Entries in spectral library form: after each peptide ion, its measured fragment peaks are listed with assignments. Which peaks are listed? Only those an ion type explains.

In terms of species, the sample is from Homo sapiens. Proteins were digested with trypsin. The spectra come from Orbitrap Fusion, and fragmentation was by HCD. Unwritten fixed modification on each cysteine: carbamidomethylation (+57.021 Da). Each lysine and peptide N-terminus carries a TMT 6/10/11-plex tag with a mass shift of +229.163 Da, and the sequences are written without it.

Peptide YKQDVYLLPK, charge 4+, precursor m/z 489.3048
136.076 (169) = immonium Y
230.170 (102) = whole tag
237.168 (252) = y2++
375.749 (24) = b2++
376.275 (260) = y1
473.328 (982) = y2
484.804 (27) = p-H2O++++
485.057 (59) = p-H2O++++ M+1
485.308 (90) = p-H2O++++ M+2
497.292 (548) = b4++
546.826 (581) = b5++
586.412 (43) = y3
628.358 (999) = b6++
684.900 (385) = b7++
741.443 (22) = b8++
Certainty: 99%

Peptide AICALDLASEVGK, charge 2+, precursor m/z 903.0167
230.170 (793) = whole tag
301.207 (420) = b1
376.277 (401) = y1
414.291 (364) = b2
433.297 (427) = y2
532.365 (321) = y3
574.324 (281) = b3
645.361 (246) = b4
748.441 (340) = y5
758.446 (288) = b5
819.478 (397) = y6
873.470 (999) = b6
894.015 (258) = p-H2O++
932.564 (597) = y7
986.554 (283) = b7
1057.590 (331) = b8
1231.707 (238) = y10
1273.661 (184) = b10
1391.742 (355) = y11
Certainty: 99%

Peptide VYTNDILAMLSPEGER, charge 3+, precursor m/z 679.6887
104.053 (45) = immonium M
136.076 (46) = immonium Y
175.119 (75) = y1
201.123 (33) = int. LS
230.170 (63) = whole tag
294.143 (35) = y5++
329.239 (57) = b1
361.183 (84) = y3
492.302 (88) = b2
570.253 (52) = y5-NH3
587.278 (262) = y5
593.349 (44) = b3
657.287 (27) = y6-NH3
674.311 (419) = y6
707.394 (53) = b4
787.395 (317) = y7
822.420 (999) = b5
918.433 (235) = y8
935.504 (497) = b6
989.472 (309) = y9
1048.587 (87) = b7
1102.554 (164) = y10
1119.623 (131) = b8
1250.664 (25) = b9
Certainty: 99%